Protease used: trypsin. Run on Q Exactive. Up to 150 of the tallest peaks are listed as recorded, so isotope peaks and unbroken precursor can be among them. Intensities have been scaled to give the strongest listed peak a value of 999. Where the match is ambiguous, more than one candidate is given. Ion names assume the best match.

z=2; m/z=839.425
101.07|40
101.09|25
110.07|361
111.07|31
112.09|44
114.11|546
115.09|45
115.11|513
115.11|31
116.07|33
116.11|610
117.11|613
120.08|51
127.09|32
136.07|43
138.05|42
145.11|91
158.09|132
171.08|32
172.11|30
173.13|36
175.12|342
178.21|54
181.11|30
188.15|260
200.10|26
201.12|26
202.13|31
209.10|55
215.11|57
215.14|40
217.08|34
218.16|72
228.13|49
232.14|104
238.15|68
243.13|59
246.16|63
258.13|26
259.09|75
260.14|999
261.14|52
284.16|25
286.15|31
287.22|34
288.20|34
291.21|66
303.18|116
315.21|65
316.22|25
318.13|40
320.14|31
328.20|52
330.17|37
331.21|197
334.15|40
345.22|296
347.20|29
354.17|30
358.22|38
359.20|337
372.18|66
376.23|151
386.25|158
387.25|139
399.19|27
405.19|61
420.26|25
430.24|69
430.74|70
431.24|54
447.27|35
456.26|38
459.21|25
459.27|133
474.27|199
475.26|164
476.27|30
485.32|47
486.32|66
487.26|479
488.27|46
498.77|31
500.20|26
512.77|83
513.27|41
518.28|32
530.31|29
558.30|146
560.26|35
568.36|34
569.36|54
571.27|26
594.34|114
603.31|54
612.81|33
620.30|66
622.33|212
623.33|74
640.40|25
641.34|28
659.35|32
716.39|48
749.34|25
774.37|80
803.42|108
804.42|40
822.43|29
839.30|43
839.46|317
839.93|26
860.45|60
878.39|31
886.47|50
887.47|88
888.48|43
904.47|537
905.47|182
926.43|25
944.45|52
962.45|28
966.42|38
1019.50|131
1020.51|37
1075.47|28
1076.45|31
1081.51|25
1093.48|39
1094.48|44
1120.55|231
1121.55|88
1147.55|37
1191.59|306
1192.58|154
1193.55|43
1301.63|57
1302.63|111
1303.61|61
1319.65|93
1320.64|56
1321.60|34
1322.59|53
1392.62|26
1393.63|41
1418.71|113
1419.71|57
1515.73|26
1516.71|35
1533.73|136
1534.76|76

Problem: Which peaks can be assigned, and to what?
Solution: 101.07 (imm. Q) | 112.09 (imm. R-NH3) | 114.11 (reporter ion) | 115.11 (reporter ion) | 115.11 (reporter ion) | 116.11 (reporter ion) | 117.11 (reporter ion) | 145.11 (tag ion) | 158.09 (y1-NH3) | 172.11 (int QA-CO) | 173.13 (int SI-CO) | 175.12 (y1) | 200.10 (int QA) | 201.12 (int SI) | 215.11 (y2-NH3) | 215.14 (int IE-CO) | 217.08 (int TD) | 228.13 (int VQ) | 232.14 (y2) | 243.13 (int IE) | 259.09 (int EE) | 260.14 (b1) | 261.14 (b1 M+1) | 318.13 (int TDT) | 328.20 (y3-NH3) | 330.17 (int SIE) | 331.21 (a2) | 345.22 (y3) | 354.17 (int IEE-H2O) | 359.20 (b2) | 372.18 (int IEE) | 456.26 (y4-H2O) | 459.21 (int SIEE) | 459.27 (a3) | 474.27 (y4) | 487.26 (b3) | 488.27 (b3 M+1) | 530.31 (a4) | 558.30 (b4) | 603.31 (y5) | 641.34 (b5-H2O) | 659.35 (b5) | 716.39 (y6) | 774.37 (b6) | 803.42 (y7) | 804.42 (y7 M+1) | 886.47 (y8-H2O) | 904.47 (y8) | 905.47 (y8 M+1) | 944.45 (b8-H2O) | 962.45 (b8) | 1019.50 (y9) | 1020.51 (y9 M+1) | 1120.55 (y10) | 1121.55 (y10 M+1) | 1191.59 (y11) | 1192.58 (y11 M+1) | 1301.63 (y12-H2O) | 1302.63 (y12-NH3) | 1319.65 (y12) | 1320.64 (y12 M+1) | 1418.71 (y13) | 1419.71 (y13 M+1)

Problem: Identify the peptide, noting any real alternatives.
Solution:
1. [iTRAQ4plex]-DVQATDTSIEELGR - 99%

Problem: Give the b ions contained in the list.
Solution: b1, b2, b3, b4, b5, b6 and b8.